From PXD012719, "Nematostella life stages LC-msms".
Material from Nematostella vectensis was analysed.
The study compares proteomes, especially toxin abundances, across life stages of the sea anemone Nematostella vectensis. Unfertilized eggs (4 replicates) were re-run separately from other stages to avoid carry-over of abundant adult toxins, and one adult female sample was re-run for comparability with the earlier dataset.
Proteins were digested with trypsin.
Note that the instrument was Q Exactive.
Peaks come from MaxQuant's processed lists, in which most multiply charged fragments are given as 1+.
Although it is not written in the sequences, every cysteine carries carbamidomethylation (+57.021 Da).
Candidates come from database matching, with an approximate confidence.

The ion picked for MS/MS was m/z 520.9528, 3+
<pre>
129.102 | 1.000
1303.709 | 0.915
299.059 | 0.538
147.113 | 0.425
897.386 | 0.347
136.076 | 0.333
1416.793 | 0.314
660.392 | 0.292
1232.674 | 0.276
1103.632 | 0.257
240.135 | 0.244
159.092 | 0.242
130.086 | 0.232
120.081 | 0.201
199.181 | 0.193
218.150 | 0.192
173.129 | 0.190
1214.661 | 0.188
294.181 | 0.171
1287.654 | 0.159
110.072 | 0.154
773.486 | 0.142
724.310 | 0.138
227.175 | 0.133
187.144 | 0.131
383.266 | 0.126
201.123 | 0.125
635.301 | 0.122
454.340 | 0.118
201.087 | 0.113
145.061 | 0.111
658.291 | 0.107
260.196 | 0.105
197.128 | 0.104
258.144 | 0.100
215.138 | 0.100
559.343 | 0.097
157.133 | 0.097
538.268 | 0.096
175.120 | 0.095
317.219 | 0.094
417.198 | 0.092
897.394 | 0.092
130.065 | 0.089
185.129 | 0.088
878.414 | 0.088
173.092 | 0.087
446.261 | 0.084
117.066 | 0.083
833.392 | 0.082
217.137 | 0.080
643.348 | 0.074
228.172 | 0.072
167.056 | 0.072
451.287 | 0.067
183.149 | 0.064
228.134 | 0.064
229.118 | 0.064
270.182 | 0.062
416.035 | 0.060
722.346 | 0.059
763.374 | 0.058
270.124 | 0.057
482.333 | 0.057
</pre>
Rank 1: GSLAESDKITLEVAK - 0.99
Modified residues: none; Elemental formula: C67H117N17O25; Theoretical neutral mass: 1559.8407 Da; Cleavages seen: 11 of 14; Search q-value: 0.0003; Source protein: H(+)-transporting two-sector ATPase (NEMVEDRAFT_v1g246966, A7SRN1); Protein positions: 497-511; Organism: Nematostella vectensis; Precursor neutral mass: 1559.837 Da; Stretches of unproven order: G1-S2, S6-D7, K8-I9
Peak assignments: 129.102 [y1-H2O]; 1303.709 [y12]; 147.113 [y1]; 1416.793 [y13]; 660.392 [y6]; 1232.674 [y11]; 1103.632 [y10]; 240.135 [b3-H2O]; 130.086 [y1-NH3]; 218.150 [y2]; 1214.661 [y11-H2O]; 201.123 [y2-NH3]; 145.061 [b2]; 258.144 [b3]; 559.343 [y5]; 317.219 [y3]; 446.261 [y4]; 117.066 [a2]; 643.348 [y12-H2O++]; 451.287 [y8++]